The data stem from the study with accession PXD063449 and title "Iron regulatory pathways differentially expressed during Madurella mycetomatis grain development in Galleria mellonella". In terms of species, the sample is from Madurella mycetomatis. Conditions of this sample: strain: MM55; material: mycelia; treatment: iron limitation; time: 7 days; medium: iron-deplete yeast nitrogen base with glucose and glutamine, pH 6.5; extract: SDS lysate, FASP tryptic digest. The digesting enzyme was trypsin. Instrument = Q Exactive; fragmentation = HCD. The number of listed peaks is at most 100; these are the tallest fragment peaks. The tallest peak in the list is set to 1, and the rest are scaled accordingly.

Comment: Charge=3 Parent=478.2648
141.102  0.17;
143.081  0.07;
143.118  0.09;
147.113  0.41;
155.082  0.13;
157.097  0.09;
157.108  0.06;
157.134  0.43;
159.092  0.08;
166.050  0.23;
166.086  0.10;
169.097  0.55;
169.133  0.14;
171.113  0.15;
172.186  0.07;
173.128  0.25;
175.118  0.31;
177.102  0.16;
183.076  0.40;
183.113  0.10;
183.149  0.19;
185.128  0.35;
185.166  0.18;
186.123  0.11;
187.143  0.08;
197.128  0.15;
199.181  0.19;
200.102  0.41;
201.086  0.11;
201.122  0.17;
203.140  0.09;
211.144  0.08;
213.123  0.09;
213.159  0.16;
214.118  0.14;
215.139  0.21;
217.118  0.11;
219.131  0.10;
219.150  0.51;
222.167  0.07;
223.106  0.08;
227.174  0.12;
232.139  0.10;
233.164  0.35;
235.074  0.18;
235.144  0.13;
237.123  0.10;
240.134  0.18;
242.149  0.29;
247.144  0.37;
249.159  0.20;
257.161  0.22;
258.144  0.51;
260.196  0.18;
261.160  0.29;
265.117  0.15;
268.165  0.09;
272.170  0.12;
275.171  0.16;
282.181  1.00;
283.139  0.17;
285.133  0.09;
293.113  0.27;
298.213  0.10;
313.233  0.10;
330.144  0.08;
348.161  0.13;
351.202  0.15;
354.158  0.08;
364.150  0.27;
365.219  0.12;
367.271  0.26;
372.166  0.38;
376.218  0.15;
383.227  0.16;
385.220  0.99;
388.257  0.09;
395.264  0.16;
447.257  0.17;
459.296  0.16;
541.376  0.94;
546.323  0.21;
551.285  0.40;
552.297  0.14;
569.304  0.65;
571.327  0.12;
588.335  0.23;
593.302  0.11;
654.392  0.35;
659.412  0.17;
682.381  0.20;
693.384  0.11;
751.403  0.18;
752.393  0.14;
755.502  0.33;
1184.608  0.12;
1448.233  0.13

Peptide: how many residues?
12 residues in total.

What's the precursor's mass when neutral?
A neutral mass of 1431.773 Da follows from (m/z − 1.00728) × 3.

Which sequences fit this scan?
RLDPSIYEAIQK
Conf.: 0.99

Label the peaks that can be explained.
b3 (385.220) | b5 (569.304) | y2-NH3 (258.144) | y1 (147.113) | y5 (588.335) | y2-H2O (257.161) | y6 (751.403) | y4 (459.296) | y2 (275.171) | y3 (388.257)